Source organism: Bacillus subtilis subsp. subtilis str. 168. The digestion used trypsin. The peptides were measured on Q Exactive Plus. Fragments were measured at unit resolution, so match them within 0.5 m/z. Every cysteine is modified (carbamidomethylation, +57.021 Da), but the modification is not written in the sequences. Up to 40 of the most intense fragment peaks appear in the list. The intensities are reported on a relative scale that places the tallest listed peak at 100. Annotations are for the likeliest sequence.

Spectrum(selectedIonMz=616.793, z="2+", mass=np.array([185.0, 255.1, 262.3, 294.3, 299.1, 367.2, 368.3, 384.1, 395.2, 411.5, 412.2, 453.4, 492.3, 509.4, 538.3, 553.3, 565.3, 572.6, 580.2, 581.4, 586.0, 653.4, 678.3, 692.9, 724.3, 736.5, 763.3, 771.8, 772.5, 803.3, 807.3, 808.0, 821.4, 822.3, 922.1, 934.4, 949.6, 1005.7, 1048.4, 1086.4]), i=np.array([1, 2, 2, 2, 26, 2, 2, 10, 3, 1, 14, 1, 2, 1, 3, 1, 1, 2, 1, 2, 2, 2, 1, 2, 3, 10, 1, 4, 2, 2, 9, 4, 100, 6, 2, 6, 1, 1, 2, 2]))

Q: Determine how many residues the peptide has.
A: Its length is 11 residues.

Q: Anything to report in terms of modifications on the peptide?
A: Yes, the following: an acetaldehyde adduct on the N-terminus.

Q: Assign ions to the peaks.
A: b3 = 299.1, a4 = 384.1, b4-NH3 = 395.2, b4 = 412.2, y4 = 538.3, y6 = 724.3, b8-NH3 = 807.3, y7 = 821.4, y7 13C = 822.3, y8 = 934.4, b10 = 1086.4

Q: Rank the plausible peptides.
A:
#1 [Delta:H(2)C(2)]-TGNLPADEDFK - highly likely

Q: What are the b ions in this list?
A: b3, b4 and b10.

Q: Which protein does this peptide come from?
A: ATP synthase subunit alpha (atpA, P37808), residues 478 to 488.

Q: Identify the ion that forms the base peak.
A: The ion observed at m/z 821.4 is y7. It represents the last 7 residues (PADEDFK), charge 1+.